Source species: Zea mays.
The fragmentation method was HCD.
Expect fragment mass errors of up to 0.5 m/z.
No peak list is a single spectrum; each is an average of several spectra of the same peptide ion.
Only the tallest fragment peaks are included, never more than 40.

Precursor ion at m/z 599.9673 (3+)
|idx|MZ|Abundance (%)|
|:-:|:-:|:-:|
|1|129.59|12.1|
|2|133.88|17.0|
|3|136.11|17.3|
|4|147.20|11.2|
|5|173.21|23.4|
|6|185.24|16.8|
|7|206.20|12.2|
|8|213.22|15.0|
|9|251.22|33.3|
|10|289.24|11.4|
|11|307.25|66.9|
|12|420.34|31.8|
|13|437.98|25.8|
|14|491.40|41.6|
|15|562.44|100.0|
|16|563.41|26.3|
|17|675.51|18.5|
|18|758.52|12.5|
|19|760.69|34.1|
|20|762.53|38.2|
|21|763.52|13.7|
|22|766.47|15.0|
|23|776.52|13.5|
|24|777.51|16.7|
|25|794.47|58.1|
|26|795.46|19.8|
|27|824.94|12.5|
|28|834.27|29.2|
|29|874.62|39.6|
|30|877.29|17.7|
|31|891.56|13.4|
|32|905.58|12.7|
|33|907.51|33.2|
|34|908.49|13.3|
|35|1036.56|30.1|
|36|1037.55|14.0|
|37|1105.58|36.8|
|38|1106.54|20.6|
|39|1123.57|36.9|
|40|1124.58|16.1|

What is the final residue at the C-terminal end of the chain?
K = lysine.

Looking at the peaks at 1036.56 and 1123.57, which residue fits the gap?
Gap 87.01: serine (S), residue mass 87.03.

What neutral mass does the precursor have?
Computed: 1796.880 Da. Method: (m/z − 1.00728) × 3.

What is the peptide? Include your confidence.
MFTREELESIAALC[Carbamidomethyl]K, 99%

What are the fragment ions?
147.20	y1
251.22	a2
289.24	y2-18
307.25	y2
420.34	y3
491.40	y4
562.44	y5
563.41	y5 isotope
675.51	y6
760.69	y13^2
762.53	y7
763.52	y7 isotope
766.47	a6
776.52	b6-18
777.51	b6-17
794.47	b6
795.46	b6 isotope
834.27	y14^2
891.56	y8
907.51	b7
908.49	b7 isotope
1036.56	b8
1037.55	b8 isotope
1105.58	b9-18
1106.54	b9-18 isotope
1123.57	b9
1124.58	b9 isotope